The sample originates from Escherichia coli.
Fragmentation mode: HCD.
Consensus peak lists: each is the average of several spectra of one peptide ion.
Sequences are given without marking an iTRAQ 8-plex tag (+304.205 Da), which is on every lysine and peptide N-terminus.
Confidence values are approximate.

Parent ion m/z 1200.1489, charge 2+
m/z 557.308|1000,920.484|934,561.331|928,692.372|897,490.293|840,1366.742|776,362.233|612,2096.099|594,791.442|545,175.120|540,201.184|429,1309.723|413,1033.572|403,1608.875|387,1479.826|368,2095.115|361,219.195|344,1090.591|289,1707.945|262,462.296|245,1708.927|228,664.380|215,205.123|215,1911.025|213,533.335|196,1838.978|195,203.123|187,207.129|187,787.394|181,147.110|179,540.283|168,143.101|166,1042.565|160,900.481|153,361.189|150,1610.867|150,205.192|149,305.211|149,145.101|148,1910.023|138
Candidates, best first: {"GQAMVEIGPGLAALTEPVGER": "99%"}
Intensity explained: 79%; Species: Escherichia coli; Order not fixed by the main ion series: P9-L11, T15-E16, P17-V18, G19-E20
Peak assignments: 175.120 = y1, 361.189 = y3, 557.308 = y5, 787.394 = y7, 900.481 = y8, 1042.565 = y10, 1309.723 = y13, 1366.742 = y14, 1479.826 = y15, 1608.875 = y16, 1707.945 = y17, 1838.978 = y18, 1910.023 = y19, 362.233 = b1, 490.293 = b2, 561.331 = b3, 692.372 = b4, 791.442 = b5, 920.484 = b6, 1033.572 = b7, 1090.591 = b8, 540.283 = y5-17, 462.296 = a2, 533.335 = a3, 664.380 = a4, 305.211 = tag ion, 1708.927 = y17 isotope, 1911.025 = y19 isotope